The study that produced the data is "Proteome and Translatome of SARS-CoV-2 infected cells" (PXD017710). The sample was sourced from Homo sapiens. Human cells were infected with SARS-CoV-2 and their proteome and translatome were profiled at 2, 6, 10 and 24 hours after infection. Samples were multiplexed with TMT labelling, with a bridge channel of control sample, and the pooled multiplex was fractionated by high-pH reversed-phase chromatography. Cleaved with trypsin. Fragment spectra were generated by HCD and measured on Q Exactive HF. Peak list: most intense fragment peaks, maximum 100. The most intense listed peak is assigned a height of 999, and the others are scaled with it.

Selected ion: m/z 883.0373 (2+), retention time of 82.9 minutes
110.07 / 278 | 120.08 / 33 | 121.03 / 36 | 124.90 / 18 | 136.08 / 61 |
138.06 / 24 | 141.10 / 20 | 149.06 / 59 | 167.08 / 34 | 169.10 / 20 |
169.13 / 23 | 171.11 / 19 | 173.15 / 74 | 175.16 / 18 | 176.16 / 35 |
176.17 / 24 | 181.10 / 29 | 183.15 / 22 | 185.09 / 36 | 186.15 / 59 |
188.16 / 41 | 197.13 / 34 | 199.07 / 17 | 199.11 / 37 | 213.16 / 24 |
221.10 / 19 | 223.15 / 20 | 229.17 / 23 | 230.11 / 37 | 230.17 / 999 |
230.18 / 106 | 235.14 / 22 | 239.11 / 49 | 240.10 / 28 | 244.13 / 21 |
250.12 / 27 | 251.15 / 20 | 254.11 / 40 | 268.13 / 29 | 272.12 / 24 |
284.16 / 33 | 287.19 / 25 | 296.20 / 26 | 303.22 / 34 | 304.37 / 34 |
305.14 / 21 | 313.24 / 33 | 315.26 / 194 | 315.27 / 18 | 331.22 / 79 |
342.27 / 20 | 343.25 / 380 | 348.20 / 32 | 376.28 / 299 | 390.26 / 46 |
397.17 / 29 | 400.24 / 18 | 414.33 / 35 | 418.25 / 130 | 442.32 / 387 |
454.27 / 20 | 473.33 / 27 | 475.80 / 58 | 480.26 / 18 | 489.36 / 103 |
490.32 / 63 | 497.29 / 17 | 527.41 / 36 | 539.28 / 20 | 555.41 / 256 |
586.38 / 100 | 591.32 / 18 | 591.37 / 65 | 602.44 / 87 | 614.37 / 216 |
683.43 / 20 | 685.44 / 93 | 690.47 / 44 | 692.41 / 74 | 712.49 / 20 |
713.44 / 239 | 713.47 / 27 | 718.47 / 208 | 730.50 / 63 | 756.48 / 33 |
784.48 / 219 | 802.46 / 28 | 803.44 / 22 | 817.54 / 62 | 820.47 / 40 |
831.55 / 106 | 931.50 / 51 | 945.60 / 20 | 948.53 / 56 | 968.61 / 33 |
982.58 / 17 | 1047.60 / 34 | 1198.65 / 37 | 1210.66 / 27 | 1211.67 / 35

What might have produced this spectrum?
[TMT6plex]-IVIYVQQTTNK[TMT6plex] (very strong, 99%)

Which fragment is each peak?
imm. Y at 136.08, tag ion at 230.17, a1 at 315.26, b1 at 343.25, y1 at 376.28, a2 at 414.33, b2 at 442.32, y2 at 490.32, a3 at 527.41, b3 at 555.41, y3 at 591.37, a4 at 690.47, y4 at 692.41, b4 at 718.47, y5-H2O at 802.46, y5-NH3 at 803.44, b5 at 817.54, y5 at 820.47, y6-NH3 at 931.50, b6 at 945.60, y6 at 948.53, y7 at 1047.60, y8 at 1210.66, y8 iso1 at 1211.67

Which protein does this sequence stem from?
Rab GTPase-activating protein 1 (RABGAP1, Q9Y3P9), residues 329 to 339.

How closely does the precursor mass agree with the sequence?
Calc. m/z 883.0348, error +2.8 ppm.

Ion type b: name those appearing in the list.
b1, b2, b3, b4, b5 and b6.

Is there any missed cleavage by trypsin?
Zero.